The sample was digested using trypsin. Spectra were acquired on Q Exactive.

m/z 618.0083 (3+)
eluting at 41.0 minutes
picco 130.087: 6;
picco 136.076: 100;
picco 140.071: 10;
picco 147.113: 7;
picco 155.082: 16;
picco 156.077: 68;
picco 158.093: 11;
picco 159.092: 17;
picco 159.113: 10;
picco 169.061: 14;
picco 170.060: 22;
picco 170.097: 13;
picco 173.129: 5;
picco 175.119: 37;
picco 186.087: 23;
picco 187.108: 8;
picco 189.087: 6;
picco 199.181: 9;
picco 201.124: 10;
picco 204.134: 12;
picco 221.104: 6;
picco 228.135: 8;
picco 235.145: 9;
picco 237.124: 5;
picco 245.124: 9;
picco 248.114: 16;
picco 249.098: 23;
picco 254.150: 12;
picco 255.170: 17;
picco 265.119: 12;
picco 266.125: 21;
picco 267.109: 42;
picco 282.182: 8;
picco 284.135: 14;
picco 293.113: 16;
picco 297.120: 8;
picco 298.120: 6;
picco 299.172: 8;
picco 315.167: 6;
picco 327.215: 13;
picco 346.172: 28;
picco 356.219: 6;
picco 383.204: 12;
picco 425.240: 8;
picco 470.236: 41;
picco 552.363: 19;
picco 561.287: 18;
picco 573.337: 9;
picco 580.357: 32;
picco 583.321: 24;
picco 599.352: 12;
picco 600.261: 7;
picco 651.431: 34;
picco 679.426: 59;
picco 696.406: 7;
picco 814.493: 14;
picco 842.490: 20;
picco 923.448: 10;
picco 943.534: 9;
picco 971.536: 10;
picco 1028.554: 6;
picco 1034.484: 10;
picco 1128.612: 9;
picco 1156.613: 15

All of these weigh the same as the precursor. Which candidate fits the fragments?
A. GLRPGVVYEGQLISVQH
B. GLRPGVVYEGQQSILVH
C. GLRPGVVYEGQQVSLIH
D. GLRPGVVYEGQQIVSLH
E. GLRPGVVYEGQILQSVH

Answer: A

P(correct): 99%
Fragment annotation: Y immonium at 136.076, int PG at 155.082, y1+ at 156.077, int GQ-CO at 158.093, int SV-CO at 159.113, int IS-CO at 173.129, int GQ at 186.087, int SV at 187.108, int IS at 201.124, int VQ at 228.135, int PGV at 254.150, int YE-CO at 265.119, y2-H2O+ at 266.125, y2-NH3+ at 267.109, y2+ at 284.135, int YE at 293.113, int GQL at 299.172, int SVQ at 315.167, b3+ at 327.215, y3+ at 383.204, y4+ at 470.236, a6+ at 552.363, b6+ at 580.357, y5+ at 583.321, a7+ at 651.431, b7+ at 679.426, y6+ at 696.406, a8+ at 814.493, b8+ at 842.490, a9+ at 943.534, b9+ at 971.536, b10+ at 1028.554, a11+ at 1128.612, b11+ at 1156.613